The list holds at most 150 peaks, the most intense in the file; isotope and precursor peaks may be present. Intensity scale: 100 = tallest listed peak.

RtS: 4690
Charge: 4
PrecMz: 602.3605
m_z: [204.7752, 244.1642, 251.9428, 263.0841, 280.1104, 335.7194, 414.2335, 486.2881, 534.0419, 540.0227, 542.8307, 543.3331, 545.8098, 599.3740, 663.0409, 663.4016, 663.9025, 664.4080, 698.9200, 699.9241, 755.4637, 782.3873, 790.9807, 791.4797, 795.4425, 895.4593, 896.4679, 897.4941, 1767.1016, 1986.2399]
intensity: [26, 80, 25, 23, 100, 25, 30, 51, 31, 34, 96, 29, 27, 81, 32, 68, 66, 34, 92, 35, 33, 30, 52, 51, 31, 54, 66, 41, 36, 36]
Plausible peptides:
  GAKDVELLALAQLIGAAGTLVARR, 90%
Chemical formula: C106H188N32O31
Theoretical neutral mass: 2405.4118 Da
Precursor mass error: +0.4 ppm
Intensity explained: 51%
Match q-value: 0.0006
Source protein: Fatty acid synthase (MSMEI_4637, I7GCU8)
Residues: 172-195
Taxon: Mycolicibacterium smegmatis
Neutral mass: 2405.413 Da
Peaks accounted for:
486.2881  y10(2+)
542.8307  y11(2+)
599.3740  y12(2+)
663.4016  y13(2+)
698.9200  y14(2+)
755.4637  y15(2+)
790.9807  y16(2+)
897.4941  b9
414.2335  internal AKDV
543.3331  y11(2+) M+1
663.9025  y13(2+) M+1
664.4080  y13(2+) M+2
791.4797  y16(2+) M+1

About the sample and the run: Sample from Mycolicibacterium smegmatis. Conditions of this sample: material: cells; genotype: CarD-FLAG; treatment: anhydrotetracycline induction; dose: 1 ng/mL anhydrotetracycline; time: exponential phase (6 h); medium: Middlebrook 7H9 with 0.2% glycerol and 0.05% Tween 80; extract: anti-FLAG immunoprecipitation eluate. The protease here was trypsin. MS2 spectra: HCD, acquired on Orbitrap Fusion Lumos.